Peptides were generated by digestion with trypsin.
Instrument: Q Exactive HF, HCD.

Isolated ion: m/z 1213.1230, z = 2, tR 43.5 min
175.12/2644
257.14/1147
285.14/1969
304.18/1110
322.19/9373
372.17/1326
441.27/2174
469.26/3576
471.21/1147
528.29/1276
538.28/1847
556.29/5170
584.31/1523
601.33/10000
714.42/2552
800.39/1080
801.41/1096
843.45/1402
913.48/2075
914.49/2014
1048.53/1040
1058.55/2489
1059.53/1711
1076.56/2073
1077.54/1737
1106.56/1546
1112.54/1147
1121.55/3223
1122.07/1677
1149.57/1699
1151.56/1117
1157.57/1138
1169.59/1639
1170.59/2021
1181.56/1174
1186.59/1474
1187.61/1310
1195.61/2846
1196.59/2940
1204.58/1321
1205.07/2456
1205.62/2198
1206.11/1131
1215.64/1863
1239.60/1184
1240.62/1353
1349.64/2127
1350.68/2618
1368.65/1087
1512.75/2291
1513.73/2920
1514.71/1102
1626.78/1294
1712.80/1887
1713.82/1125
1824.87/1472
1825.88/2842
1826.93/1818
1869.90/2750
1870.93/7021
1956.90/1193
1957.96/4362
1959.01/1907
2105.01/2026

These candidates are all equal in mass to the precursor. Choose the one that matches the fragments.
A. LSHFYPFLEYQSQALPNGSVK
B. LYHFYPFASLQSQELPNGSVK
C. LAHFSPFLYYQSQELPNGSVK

Candidate C. The counts of b and y ions that match are 3 for A, 7 for B and 15 for C.

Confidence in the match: 99%
Peak labels:
601.33: y6
714.42: y7
843.45: y8
1058.55: y10
1186.59: y11
1349.64: y12
1512.75: y13
322.19: b3
469.26: b4
556.29: b5
800.39: b7
913.48: b8
1076.56: b9
1239.60: b10
1824.87: b15
584.31: y6-NH3
1169.59: y11-NH3
1112.54: y19-NH3 2+
304.18: b3-H2O
538.28: b5-H2O
528.29: a5
1204.58: precursor-NH3 2+
1170.59: y11-NH3 iso1
1205.07: precursor-NH3 2+ iso1
1825.88: b15 iso1